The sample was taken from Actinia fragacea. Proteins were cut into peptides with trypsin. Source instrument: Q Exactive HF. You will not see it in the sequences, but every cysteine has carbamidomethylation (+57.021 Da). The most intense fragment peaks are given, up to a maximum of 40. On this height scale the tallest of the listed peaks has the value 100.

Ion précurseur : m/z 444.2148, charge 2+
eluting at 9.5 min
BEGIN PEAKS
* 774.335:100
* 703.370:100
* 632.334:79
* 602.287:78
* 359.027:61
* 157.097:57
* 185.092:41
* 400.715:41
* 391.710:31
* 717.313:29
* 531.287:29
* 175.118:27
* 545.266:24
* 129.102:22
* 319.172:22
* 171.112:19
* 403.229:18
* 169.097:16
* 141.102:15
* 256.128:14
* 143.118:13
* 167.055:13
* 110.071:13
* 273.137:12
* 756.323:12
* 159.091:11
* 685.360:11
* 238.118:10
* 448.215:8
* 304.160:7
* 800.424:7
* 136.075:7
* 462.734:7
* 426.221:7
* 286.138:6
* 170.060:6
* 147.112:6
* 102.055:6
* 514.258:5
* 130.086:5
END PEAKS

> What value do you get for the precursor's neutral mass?
By the relation M = (m/z − 1.00728) × 2, M is 886.415 Da.

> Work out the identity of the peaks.
175.118 y1+
319.172 y3+
448.215 y4+
545.266 y5+
273.137 y5++
602.287 y6+
717.313 y7+
774.335 y8+
171.112 b2+
286.138 b3+
756.323 y8-H2O+
143.118 a2+
102.055 immonium E

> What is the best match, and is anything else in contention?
{"IGDGPEGSR": "high"}
Probably co-isolated: SPATQVER [z=2] - b2+ 185.092, b3+ 256.128, y2+ 304.160, y3+ 403.229, y4+ 531.287, y5+ 632.334, y6+ 703.370, y7+ 800.424